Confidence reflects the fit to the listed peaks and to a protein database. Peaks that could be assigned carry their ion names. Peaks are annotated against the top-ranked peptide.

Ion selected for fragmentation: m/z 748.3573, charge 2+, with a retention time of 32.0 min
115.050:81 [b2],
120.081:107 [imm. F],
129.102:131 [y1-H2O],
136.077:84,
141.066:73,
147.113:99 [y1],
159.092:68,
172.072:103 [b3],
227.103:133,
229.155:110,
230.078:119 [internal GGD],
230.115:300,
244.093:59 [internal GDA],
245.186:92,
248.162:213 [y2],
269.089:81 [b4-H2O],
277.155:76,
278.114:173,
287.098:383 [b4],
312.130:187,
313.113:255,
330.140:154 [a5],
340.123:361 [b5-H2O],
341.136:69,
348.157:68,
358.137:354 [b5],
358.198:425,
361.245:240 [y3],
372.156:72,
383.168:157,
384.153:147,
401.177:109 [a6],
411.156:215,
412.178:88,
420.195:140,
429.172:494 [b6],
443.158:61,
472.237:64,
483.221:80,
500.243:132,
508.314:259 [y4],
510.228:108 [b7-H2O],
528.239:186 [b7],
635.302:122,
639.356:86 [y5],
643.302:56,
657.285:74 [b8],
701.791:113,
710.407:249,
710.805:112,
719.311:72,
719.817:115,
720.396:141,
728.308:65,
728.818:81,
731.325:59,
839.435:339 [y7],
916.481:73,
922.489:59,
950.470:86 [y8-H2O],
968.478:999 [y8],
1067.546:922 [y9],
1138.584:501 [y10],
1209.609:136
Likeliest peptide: GGGDAAVEEAMFLTK (0.99)
Calculated monoisotopic mass: 1494.7024 Da
Cleavages seen: 12 of 14
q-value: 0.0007
Protein: Thioredoxin reductase (SAMN02745219_00932, A0A1M6DIU9)
Protein positions: 148-162
Precursor neutral mass: 1494.700 Da
Stretches of unproven order: E9-A10

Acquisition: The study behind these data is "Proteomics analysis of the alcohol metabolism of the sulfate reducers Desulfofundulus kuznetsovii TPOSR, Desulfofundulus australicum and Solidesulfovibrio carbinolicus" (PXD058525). The sample: organism: Desulfofundulus kuznetsovii; strain: TPOSR; material: cells; genotype: wild type; treatment: electron donor: butanol; dose: 5 mM; medium: sulfate basal medium with cobalt and vitamin B12; time: mid-exponential phase; setting: 55 °C. Digestion: trypsin. Fragmentation was carried out by HCD, with Orbitrap Exploris 480 as the instrument.